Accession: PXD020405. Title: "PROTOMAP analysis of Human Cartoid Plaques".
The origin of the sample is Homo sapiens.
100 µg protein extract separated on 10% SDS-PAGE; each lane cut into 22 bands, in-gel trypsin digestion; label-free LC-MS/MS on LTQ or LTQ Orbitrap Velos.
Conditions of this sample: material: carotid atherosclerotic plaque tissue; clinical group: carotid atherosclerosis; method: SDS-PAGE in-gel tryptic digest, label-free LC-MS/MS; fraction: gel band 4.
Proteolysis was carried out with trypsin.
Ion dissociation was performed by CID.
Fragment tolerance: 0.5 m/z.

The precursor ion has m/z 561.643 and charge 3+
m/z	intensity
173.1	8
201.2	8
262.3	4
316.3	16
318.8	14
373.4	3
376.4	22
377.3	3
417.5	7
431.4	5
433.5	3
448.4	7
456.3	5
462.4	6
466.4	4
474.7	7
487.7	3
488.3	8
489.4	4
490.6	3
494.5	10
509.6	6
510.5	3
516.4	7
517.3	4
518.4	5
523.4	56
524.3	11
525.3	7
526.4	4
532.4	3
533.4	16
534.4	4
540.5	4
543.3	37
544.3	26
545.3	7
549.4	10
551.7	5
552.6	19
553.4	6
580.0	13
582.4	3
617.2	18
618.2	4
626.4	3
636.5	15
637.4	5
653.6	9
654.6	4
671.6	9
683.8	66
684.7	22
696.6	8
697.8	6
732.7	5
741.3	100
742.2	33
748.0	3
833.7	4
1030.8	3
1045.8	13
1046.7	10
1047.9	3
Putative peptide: unassigned
Observed mass: 1681.907 Da